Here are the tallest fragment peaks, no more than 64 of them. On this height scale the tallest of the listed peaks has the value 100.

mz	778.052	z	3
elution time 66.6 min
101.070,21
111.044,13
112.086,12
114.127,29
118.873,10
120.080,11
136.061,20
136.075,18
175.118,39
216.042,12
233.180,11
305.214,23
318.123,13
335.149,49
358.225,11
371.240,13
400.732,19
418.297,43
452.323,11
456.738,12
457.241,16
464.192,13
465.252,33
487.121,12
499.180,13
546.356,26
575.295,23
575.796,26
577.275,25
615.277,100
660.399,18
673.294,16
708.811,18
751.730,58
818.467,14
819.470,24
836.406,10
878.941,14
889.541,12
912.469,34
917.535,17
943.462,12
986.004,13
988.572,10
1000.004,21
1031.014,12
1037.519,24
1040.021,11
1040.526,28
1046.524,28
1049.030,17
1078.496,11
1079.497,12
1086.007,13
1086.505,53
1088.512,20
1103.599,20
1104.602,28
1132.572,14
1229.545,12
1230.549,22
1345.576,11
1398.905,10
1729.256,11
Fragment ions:
y1+ +R 175.118
y2+ +C[+57.0215] 335.149
y3+ +E 464.192
y4+ +L 577.275
y7++ +PVR 465.252
y9+ +GY[+79.9663] 1229.545
y9++ 615.277
b1+ +[+304.2071]-L 418.297
b2+ +Q 546.356
b3+ +N 660.399
b5+ +TG 818.467
b6+ +V 917.535
b7+ +A 988.572
b8+ +D 1103.599
y2-NH3+ 318.123
y7-NH3+ 912.469
y7-NH3++ 456.738
a6+ 889.541
internal ADGY[+79.9663] 487.121
Q immonium 101.070
R-NH3 immonium 112.086
Y immonium 136.075
Y(ph) immonium 216.042
cleaved tag 305.214
b8+ 13C 1104.602
Assignment: [+304.2071]-LQNTGVADGY[+79.9663]PVRLEC[+57.0215]R
How sure: 99%
Bond coverage: 12 of 16
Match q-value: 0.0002
Protein: Palladin (PALLD, Q8WX93)
Position in protein: 1240-1256
Organism: Homo sapiens
Measured neutral mass: 2331.134 Da

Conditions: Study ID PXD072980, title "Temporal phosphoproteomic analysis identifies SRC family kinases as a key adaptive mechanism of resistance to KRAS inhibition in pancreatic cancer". Species: Homo sapiens. Sample details: strain: SU.86.86; material: pancreatic cancer cells. Protease: trypsin. Acquired on Orbitrap Exploris 480 with HCD.